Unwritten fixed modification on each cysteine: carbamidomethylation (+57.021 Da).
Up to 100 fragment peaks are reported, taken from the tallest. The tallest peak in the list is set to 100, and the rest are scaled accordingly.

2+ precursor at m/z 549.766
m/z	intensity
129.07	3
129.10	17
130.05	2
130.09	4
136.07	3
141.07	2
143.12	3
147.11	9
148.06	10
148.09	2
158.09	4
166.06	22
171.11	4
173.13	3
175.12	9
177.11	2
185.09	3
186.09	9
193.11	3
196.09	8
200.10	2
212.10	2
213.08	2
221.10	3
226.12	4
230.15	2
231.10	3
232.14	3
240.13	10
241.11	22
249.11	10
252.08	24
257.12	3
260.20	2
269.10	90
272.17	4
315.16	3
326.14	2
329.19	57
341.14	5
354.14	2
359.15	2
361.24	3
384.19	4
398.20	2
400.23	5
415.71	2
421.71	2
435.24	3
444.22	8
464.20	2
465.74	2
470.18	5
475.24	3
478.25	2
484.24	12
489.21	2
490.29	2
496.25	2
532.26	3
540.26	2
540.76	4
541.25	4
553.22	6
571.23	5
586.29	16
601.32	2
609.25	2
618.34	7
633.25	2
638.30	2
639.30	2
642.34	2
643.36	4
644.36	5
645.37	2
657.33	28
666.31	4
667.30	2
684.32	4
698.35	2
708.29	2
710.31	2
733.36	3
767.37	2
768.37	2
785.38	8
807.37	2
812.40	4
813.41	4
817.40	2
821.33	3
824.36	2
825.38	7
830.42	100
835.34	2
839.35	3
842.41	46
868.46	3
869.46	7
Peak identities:
147.11 → y1 +K
260.20 → y2 +L
361.24 → y3 +T
490.29 → y4 +E
618.34 → y5 +Q
733.36 → y6 +D
830.42 → y7 +P
415.71 → y7^2+
484.24 → y8^2+ +H
269.10 → b2 +MH
609.25 → b5 +PDQ
839.35 → b7 +ET
129.10 → y1-18
130.09 → y1-17
601.32 → y5-17
813.41 → y7-17
475.24 → y8-18^2+
821.33 → b7-18
241.11 → a2
540.76 → parent-18^2+
541.25 → parent-17^2+
341.14 → internal PDQ
359.15 → internal QET
470.18 → internal PDQE
571.23 → internal PDQET
684.32 → internal PDQETL
First choice: MHPDQETLK
Match confidence: 99%
Alternative assignments: none in contention
Molecular formula: C46H75N13O16S; Share of listed intensity explained: 43%; Bond coverage: 8 of 8; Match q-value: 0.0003; Observed mass: 1097.517 Da

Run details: Digest: trypsin. Fragmentation by HCD; spectra measured on Orbitrap Exploris 480.